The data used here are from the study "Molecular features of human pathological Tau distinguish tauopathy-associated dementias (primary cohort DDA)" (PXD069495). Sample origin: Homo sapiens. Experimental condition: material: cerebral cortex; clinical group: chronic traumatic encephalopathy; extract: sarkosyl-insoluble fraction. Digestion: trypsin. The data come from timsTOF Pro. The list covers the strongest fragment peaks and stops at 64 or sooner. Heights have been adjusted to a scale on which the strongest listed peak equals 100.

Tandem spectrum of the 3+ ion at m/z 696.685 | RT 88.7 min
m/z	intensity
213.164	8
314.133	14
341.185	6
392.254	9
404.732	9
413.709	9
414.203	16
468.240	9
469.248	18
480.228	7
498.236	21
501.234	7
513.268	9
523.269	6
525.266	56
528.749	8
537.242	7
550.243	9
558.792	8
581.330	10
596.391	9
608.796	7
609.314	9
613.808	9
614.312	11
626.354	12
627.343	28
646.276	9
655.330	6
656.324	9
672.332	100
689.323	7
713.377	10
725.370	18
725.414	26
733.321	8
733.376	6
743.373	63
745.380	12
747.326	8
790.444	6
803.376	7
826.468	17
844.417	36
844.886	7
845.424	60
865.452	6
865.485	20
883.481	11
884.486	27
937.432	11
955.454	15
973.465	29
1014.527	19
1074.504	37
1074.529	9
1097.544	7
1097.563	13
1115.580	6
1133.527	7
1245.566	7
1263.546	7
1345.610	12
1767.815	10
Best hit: IVGLDQVTGMTETAFGSAYK - 0.99
Cleavages seen: 11 of 19
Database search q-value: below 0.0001
Protein's organism: Homo sapiens
Residues whose order the peaks leave open: I1-Q6, S17-K20
Peaks accounted for: 413.709 y8-H2O^2 | 414.203 y8-NH3^2 | 468.240 y4 | 525.266 y5 | 528.749 y10-H2O^2 | 609.314 b6-NH3 | 626.354 b6 | 672.332 y6 | 725.370 y7-H2O | 725.414 b7 | 743.373 y7 | 826.468 b8 | 844.417 y8 | 844.886 y16-NH3^2 | 865.485 b9-H2O | 883.481 b9 | 955.454 y9-H2O | 973.465 y9 | 1014.527 b10 | 1074.504 y10 | 1097.563 b11-H2O | 1115.580 b11 | 1245.566 y12-NH3 | 1345.610 y13-H2O